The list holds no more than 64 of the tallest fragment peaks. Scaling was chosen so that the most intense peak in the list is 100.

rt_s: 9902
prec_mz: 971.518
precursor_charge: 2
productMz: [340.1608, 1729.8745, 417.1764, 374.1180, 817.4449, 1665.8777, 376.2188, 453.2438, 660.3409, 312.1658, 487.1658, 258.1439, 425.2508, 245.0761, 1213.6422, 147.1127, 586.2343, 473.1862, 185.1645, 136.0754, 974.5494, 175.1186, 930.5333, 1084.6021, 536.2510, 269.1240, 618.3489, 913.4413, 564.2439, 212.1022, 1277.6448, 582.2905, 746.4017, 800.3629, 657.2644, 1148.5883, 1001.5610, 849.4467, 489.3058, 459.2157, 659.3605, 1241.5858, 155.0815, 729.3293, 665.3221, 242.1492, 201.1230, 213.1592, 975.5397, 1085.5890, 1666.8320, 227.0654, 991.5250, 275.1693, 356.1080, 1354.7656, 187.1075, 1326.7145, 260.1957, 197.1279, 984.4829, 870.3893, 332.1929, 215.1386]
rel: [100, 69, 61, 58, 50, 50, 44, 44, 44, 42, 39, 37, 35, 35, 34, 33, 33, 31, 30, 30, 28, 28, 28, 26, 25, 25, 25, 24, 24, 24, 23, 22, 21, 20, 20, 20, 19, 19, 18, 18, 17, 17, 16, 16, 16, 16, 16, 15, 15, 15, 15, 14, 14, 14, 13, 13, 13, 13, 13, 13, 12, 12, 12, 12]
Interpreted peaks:
147.1127 → y1 +K
275.1693 → y2 +Q
376.2188 → y3 +T
489.3058 → y4 +L
618.3489 → y5 +E
746.4017 → y6 +Q
817.4449 → y7 +A
930.5333 → y8 +L
1001.5610 → y9 +A
1148.5883 → y10 +M(ox)
1277.6448 → y11 +E
1729.8745 → y17
213.1592 → b2 +LV
258.1439 → y2-NH3
1084.6021 → y10-CH4SO
1213.6422 → y11-CH4SO
1665.8777 → y17-CH4SO
185.1645 → a2
212.1022 → internal PGG
242.1492 → internal GAI
269.1240 → internal PGGG
340.1608 → internal PGGGA
453.2438 → internal PGGGAI
Peptide matches: {"LVPGGGAIEM(ox)ALAQELTQK": "99%"}
Modifications: oxidation on M10; Elemental formula: C84H144N22O28S; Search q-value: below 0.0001; Source protein: T-complex protein 1 subunit gamma (A0A3Q0KEY1); Species: Schistosoma mansoni; Order not fixed by the main ion series: L1-V2, P3-I8

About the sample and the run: The sample was prepared from Schistosoma mansoni. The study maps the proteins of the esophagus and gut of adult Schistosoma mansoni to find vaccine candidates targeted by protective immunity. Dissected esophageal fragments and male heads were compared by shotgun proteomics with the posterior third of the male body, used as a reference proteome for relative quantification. Digestion of the proteins employed trypsin.